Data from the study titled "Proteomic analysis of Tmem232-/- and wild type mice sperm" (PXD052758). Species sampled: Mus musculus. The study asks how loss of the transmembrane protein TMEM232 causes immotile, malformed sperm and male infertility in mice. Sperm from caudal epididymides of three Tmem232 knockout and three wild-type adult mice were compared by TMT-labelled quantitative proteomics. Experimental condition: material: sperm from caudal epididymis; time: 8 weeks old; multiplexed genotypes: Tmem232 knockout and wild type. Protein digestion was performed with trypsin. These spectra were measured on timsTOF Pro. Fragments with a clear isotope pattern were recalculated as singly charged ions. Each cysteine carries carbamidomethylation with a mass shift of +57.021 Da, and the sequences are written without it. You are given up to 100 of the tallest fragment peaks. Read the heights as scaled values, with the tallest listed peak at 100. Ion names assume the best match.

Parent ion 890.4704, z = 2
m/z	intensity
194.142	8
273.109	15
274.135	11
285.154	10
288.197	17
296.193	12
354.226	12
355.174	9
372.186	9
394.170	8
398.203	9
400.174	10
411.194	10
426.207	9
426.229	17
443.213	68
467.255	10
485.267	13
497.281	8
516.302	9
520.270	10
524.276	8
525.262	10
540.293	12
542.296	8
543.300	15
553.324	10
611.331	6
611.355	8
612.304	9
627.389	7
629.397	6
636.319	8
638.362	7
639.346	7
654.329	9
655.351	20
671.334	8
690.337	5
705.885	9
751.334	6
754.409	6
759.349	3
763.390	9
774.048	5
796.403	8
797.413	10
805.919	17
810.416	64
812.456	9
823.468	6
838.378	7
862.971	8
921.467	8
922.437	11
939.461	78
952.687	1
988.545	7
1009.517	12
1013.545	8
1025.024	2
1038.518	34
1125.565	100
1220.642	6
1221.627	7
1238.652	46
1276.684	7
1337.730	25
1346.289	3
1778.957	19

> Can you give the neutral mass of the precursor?
From (m/z − 1.00728) × 2 we get 1778.926 Da.

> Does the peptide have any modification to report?
The answer is no.

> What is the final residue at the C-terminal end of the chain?
R, that is, arginine.

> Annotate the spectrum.
int. NAV = 285.154 | b(4) = 372.186 | b(5)-NH3 = 426.207 | b(6)-H2O = 524.276 | b(6)-NH3 = 525.262 | y(4) = 540.293 | b(6) = 542.296 | y(5)-H2O = 636.319 | b(7)-NH3 = 638.362 | y(5) = 654.329 | y(15)-H2O 2+ = 796.403 | y(7) = 810.416 | b(9)-H2O = 823.468 | y(8)-H2O = 921.467 | y(8)-NH3 = 922.437 | y(8) = 939.461 | b(11)-H2O = 1009.517 | y(9) = 1038.518 | y(10) = 1125.565 | y(11)-H2O = 1220.642 | y(11)-NH3 = 1221.627 | y(11) = 1238.652 | y(12) = 1337.730

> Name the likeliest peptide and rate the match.
GISNAVISVEGVNHDIR
Conf.: almost certain, 99%

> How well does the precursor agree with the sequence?
The calculated m/z is 890.4710, so the error is -0.7 ppm.

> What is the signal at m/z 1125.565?
m/z 1125.565 is labelled y(10), which refers to the last 10 residues (SVEGVNHDIR), charge 1+.

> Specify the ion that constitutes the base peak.
The signal at m/z 1125.565 corresponds to y(10), namely the last 10 residues (SVEGVNHDIR), charge 1+.